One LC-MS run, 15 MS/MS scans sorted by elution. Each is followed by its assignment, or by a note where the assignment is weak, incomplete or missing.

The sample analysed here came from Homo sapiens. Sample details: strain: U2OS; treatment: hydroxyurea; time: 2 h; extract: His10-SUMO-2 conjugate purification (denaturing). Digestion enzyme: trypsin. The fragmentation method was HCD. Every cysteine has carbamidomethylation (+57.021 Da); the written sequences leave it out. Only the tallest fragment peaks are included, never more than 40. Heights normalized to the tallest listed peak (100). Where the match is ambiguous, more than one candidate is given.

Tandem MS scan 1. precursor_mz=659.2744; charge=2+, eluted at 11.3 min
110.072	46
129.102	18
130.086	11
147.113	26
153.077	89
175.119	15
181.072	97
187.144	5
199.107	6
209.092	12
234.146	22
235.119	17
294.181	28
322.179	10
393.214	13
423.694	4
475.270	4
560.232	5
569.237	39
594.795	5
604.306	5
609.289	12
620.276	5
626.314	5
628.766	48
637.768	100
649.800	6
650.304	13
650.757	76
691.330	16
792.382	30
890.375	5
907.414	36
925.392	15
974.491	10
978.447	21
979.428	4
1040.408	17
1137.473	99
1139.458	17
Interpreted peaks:
y1: 147.113
y2: 234.146
y8: 925.392
y10: 1137.473
y10++: 569.237
b1: 181.072
y1-H2O: 129.102
y1-NH3: 130.086
y10-H2O++: 560.232
a1: 153.077
precursor-NH3++: 650.757
imm. H: 110.072
Proposed peptide: (+43.01)-HPDSQSMEESK (confidence 0.99)

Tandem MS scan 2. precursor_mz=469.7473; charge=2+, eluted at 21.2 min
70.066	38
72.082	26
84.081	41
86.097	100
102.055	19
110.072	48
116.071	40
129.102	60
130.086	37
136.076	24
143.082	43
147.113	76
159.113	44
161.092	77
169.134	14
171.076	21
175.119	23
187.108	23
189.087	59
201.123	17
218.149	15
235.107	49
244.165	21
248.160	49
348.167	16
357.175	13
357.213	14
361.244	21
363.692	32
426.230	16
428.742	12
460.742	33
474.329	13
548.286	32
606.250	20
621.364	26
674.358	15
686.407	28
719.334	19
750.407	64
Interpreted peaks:
y1: 147.113
y2: 248.160
y3: 361.244
y4: 474.329
y5: 621.364
y6: 750.407
y7++: 426.230
b2: 189.087
y1-H2O: 129.102
y1-NH3: 130.086
y6-CH4SO: 686.407
b2-H2O: 171.076
a2: 161.092
precursor-H2O++: 460.742
imm. K-NH3: 84.081
imm. L/I: 86.097
imm. E: 102.055
Proposed peptide: STEM(+15.99)ILTK (confidence 0.99)

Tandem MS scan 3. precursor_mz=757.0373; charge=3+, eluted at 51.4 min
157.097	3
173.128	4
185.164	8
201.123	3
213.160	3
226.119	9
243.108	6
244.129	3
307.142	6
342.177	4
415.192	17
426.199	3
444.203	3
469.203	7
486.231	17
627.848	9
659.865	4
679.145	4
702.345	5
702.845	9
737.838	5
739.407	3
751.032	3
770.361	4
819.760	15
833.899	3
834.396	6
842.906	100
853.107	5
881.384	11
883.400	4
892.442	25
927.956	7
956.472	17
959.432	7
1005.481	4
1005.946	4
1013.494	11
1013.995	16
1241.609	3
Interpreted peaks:
y2: 307.142
y3: 444.203
y13++: 737.838
y15++: 842.906
y16++: 892.442
y17++: 927.956
y18++: 956.472
y19++: 1013.494
b2: 244.129
b4: 415.192
b5: 486.231
y15-H2O++: 833.899
y15-NH3++: 834.396
b2-H2O: 226.119
b5-NH3: 469.203
precursor-H2O+++: 751.032
internal SI-CO: 173.128
internal SI: 201.123
internal NGA: 243.108
internal NGAV: 342.177
y19++ isotope: 1013.995
Proposed peptide: (+43.01)-SLNGAVPLGSNAREESSIHCK (confidence 0.90)

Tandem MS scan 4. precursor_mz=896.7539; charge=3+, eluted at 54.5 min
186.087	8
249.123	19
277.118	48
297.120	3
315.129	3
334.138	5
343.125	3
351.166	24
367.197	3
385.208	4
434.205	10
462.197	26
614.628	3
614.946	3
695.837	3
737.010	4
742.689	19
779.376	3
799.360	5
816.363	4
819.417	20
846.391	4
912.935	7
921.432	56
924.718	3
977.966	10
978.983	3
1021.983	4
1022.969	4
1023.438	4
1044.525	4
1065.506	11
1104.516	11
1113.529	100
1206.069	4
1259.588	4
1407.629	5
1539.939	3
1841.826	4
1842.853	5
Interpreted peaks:
y8: 819.417
y12: 1259.588
y15++: 816.363
y17: 1841.826
y17++: 921.432
y18++: 977.966
y21++: 1113.529
y23++: 1206.069
b2: 277.118
b3: 334.138
b4: 462.197
b8: 846.391
y21-H2O++: 1104.516
a2: 249.123
a4: 434.205
internal GQ: 186.087
internal EGQ-H2O: 297.120
internal EGQ: 315.129
internal PSSL: 385.208
Proposed peptide: FEGQPSSLPLENETDSHPSSSNTVK with an M+1 precursor (confidence 0.90)

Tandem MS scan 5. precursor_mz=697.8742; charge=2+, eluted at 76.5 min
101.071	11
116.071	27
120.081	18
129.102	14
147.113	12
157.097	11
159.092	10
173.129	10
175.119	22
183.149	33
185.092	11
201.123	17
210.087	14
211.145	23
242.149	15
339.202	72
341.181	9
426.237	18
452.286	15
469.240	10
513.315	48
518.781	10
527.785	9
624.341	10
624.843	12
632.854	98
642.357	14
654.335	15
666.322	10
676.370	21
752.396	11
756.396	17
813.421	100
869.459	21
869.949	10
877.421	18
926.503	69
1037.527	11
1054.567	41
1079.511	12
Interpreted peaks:
y1: 175.119
y4: 513.315
y5: 642.357
y6: 756.396
y7: 813.421
y8: 926.503
y9: 1054.567
y9++: 527.785
y11++: 632.854
b3: 341.181
b4: 469.240
y5-H2O: 624.341
y9-H2O++: 518.781
b2-H2O: 210.087
internal PL-CO: 183.149
internal PL: 211.145
internal LQ: 242.149
internal PLQ: 339.202
internal PLQL: 452.286
imm. Q: 101.071
Proposed peptide: (+43.01)-SPLQLGNEPLQR (confidence 0.99)

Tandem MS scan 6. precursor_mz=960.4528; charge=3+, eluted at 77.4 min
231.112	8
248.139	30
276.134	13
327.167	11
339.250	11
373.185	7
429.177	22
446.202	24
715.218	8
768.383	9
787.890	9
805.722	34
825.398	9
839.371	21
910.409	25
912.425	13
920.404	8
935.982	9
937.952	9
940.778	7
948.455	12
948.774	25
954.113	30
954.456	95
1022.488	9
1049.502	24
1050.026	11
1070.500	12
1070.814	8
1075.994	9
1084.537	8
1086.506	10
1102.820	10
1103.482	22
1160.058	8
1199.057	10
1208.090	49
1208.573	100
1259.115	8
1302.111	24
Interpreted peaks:
y7: 825.398
y8: 912.425
y9: 1049.502
y17++: 1022.488
y18++: 1086.506
y19++: 1160.058
y20++: 1208.573
b2: 276.134
b4-H2O: 446.202
a2: 248.139
precursor-H2O+++: 954.456
Proposed peptide: QFSTPFQLQCHLEN(+0.98)VHSPYESTTK (confidence 0.30); QFSTPFQLQ(+0.98)CHLENVHSPYESTTK (confidence 0.25); QFSTPFQLQCHLENVHSPYESTTK with an M+1 precursor (confidence 0.25); QFSTPFQ(+0.98)LQCHLENVHSPYESTTK (confidence 0.10)

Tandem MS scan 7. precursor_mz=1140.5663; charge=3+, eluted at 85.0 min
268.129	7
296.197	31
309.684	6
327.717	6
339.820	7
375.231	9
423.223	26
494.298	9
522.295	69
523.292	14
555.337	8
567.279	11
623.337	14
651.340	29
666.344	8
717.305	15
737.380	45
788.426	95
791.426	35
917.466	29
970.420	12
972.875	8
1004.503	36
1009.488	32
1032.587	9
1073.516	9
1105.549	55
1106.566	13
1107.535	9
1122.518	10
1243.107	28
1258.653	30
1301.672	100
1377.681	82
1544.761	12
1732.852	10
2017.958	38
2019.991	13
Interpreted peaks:
y3: 375.231
y7: 788.426
y8: 917.466
y9: 1004.503
y10: 1105.549
y12: 1301.672
y12++: 651.340
y14: 1544.761
y16: 1732.852
y19: 2017.958
y19++: 1009.488
y20++: 1073.516
y23++: 1243.107
y26++: 1377.681
b5: 567.279
b6: 666.344
internal PVV: 296.197
internal PEPV: 423.223
internal PVVPT: 494.298
internal PEPVV: 522.295
Proposed peptide: (+43.01)-TPEPVVPTAPELQPSTSTDQPVTSEPTSQVTR (confidence 0.90)

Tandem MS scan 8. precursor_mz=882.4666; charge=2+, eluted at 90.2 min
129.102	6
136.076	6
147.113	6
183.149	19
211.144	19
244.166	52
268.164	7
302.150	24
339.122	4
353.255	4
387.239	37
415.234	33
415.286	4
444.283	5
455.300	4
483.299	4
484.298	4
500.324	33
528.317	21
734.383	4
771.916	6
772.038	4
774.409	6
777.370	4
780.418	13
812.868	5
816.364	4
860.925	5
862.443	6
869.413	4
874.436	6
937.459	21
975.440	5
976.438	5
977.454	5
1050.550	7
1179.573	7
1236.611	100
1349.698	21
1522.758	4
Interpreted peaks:
y1: 147.113
y2: 244.166
y4: 444.283
y7: 774.409
y8: 937.459
y9: 1050.550
y11: 1236.611
y12: 1349.698
y14++: 780.418
b3: 302.150
b4: 415.234
b5: 528.317
y1-H2O: 129.102
y14-NH3++: 771.916
a4: 387.239
a5: 500.324
internal PL-CO: 183.149
internal PL: 211.144
internal GPL: 268.164
imm. Y: 136.076
Proposed peptide: FGPLIGEIYTNDTVPK (confidence 0.99)

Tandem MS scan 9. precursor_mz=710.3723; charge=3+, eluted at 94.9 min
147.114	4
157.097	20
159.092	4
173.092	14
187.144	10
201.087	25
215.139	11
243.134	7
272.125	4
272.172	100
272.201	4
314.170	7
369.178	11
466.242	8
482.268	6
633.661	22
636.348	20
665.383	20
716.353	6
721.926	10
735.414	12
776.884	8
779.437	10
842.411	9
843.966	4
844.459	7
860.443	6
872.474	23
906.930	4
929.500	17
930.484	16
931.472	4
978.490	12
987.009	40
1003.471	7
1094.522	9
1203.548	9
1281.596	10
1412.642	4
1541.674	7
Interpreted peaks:
y3: 466.242
y5: 636.348
y6: 735.414
y11++: 665.383
y12++: 721.926
y13++: 779.437
y14++: 843.966
y15++: 872.474
y16++: 929.500
y17++: 987.009
b2: 157.097
b3: 272.125
b12: 1281.596
y17-NH3++: 978.490
Proposed peptide: GVDNGEDIPRDLLVGIYQR (confidence 0.99)

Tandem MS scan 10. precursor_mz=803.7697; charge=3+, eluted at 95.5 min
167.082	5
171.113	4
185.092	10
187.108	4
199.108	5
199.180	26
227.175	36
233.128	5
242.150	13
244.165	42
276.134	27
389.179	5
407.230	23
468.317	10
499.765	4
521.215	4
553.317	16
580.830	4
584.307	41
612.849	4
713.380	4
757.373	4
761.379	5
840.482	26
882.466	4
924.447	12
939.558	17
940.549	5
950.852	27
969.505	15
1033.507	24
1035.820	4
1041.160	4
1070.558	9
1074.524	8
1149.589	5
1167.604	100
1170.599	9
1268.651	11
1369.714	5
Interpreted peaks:
y2: 244.165
y3: 407.230
y7: 882.466
y8: 969.505
y9: 1070.558
y10: 1167.604
y10++: 584.307
y11: 1268.651
y12: 1369.714
b2: 227.175
b4: 468.317
b8: 840.482
b9: 939.558
y10-H2O: 1149.589
a2: 199.180
internal GL: 171.113
internal TP: 199.108
internal IQ: 242.150
internal QF: 276.134
Proposed peptide: LIIQSN(+0.98)GLVTTTPTSSQFLYPK (confidence 0.98)

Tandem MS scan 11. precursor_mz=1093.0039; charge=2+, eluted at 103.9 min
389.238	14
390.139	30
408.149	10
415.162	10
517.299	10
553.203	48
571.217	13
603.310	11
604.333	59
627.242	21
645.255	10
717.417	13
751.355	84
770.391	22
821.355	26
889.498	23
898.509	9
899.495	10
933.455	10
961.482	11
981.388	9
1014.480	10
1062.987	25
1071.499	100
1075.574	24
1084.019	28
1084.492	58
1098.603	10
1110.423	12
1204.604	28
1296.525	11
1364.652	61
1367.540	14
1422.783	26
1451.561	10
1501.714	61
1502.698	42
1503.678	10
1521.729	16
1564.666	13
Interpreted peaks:
y3: 389.238
y4: 517.299
y5: 604.333
y6: 717.417
y8: 889.498
y9: 1075.574
y10: 1204.604
y11: 1364.652
y12: 1501.714
y12++: 751.355
y16++: 1014.480
b3: 408.149
b4: 571.217
b6: 821.355
b7: 981.388
b8: 1110.423
b9: 1296.525
b10: 1367.540
b3-H2O: 390.139
b4-H2O: 553.203
b11-NH3: 1451.561
b12-NH3: 1564.666
precursor-H2O++: 1084.019
precursor-NH3++: 1084.492
Proposed peptide: (+43.01)-NYSYLHCEWATISQLEK (confidence 0.99)

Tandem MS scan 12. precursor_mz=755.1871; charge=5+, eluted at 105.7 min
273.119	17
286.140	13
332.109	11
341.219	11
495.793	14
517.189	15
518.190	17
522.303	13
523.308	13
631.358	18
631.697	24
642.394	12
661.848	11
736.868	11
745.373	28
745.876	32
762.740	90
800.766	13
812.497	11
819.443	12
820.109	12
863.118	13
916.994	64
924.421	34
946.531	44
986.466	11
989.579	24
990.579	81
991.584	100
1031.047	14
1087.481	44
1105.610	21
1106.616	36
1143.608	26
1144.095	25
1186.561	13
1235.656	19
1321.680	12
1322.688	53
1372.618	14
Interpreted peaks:
y5: 642.394
y7: 812.497
y15++: 916.994
y19++: 1143.608
y19+++: 762.740
y21+++: 819.443
b8: 924.421
b9: 1087.481
b10: 1186.561
b12: 1372.618
internal VEG: 286.140
Proposed peptide: FEAHPNDLYVEGLPENIPFRSPSWYGIPRLEK with an M+1 precursor (confidence 0.80); FEAHPNDLYVEGLPEN(+0.98)IPFRSPSWYGIPRLEK (confidence 0.05)
Either deamidation, or the instrument picked a heavier isotope.

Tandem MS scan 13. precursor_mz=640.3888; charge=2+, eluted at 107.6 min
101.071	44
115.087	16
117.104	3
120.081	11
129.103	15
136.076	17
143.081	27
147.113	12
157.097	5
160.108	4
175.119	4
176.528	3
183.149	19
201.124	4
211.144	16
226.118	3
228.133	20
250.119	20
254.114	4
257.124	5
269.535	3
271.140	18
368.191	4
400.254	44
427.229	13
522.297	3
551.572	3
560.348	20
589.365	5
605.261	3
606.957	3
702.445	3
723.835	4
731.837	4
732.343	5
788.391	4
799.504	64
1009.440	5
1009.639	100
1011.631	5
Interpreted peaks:
y1: 175.119
y5: 589.365
y6: 702.445
y7: 799.504
y7++: 400.254
y9: 1009.639
b1: 143.081
b2: 271.140
b3: 368.191
y10-H2O++: 560.348
b2-NH3: 254.114
a1: 115.087
internal PL-CO: 183.149
internal IS: 201.124
internal PL: 211.144
internal QP: 226.118
imm. Q: 101.071
Proposed peptide: (+43.01)-VQPLPISTIIR (confidence 0.99)

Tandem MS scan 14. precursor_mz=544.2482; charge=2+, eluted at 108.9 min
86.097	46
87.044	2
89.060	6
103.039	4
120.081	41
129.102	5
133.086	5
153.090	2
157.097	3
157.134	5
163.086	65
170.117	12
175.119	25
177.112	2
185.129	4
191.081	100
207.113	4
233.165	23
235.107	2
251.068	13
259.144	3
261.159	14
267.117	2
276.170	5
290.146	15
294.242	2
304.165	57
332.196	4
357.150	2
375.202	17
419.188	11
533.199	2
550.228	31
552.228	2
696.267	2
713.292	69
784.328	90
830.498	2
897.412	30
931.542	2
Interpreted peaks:
y1: 175.119
y2: 290.146
y3: 419.188
y4: 550.228
y5: 713.292
y5++: 357.150
y6: 784.328
y7: 897.412
b1: 191.081
b2: 304.165
b3: 375.202
y4-NH3: 533.199
y5-NH3: 696.267
a1: 163.086
a2: 276.170
internal LA-CO: 157.134
internal LA: 185.129
internal AY-CO: 207.113
internal AY: 235.107
imm. L/I: 86.097
imm. F: 120.081
Proposed peptide: (+43.01)-FLAYMEDR (confidence 0.99)

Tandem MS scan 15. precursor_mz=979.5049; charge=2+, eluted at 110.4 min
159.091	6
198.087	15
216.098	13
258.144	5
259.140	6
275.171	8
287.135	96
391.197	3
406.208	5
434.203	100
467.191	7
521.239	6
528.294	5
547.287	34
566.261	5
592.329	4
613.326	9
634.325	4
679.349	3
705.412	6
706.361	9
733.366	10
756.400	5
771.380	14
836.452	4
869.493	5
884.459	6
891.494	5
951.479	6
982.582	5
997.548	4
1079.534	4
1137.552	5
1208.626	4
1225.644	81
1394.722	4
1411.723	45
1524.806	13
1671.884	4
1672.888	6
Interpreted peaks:
y2: 275.171
y4: 521.239
y5: 634.325
y6: 771.380
y7: 884.459
y8: 997.548
y10: 1225.644
y10++: 613.326
y11: 1411.723
y11++: 706.361
y12: 1524.806
y13: 1671.884
b2: 216.098
b3: 287.135
b4: 434.203
b5: 547.287
b6: 733.366
y2-NH3: 258.144
y10-NH3: 1208.626
b2-H2O: 198.087
a3: 259.140
a4: 406.208
internal PMLIH: 592.329
internal PMLIHI: 705.412
imm. W: 159.091
y13 isotope: 1672.888
Proposed peptide: (+43.01)-TAAFIWPMLIHIMDQK (confidence 0.99)